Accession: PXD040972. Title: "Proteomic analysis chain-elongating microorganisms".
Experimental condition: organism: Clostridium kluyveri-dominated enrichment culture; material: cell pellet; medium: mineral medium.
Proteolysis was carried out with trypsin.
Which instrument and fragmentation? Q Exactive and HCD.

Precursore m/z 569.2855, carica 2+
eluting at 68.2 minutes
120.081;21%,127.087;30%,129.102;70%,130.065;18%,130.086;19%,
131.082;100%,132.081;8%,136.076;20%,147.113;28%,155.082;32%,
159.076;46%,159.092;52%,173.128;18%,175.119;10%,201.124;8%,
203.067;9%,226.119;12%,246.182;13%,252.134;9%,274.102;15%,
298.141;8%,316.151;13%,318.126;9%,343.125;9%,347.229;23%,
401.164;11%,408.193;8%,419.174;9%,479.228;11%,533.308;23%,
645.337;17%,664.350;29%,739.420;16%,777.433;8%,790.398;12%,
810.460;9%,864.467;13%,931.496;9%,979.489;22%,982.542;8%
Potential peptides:
- SADSIMWTVK [almost certain, 99%]
Modifications: none; Chemical formula: C50H80N12O16S; Calculated monoisotopic mass: 1136.5536 Da; Mass error: +2.5 ppm; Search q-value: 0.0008
Peaks accounted for: 129.102 [y1-H2O], 130.086 [y1-NH3], 131.082 [a2], 147.113 [y1], 159.076 [b2], 159.092 [imm(W)], 173.128 [SI-CO internal], 201.124 [SI internal], 203.067 [DS internal], 246.182 [y2], 274.102 [b3], 298.141 [DSI-H2O internal], 316.151 [DSI internal], 318.126 [MW internal], 343.125 [b4-H2O], 347.229 [y3], 401.164 [MWT-H2O internal], 419.174 [MWT internal], 533.308 [y4], 664.350 [y5], 777.433 [y6], 864.467 [y7], 979.489 [y8]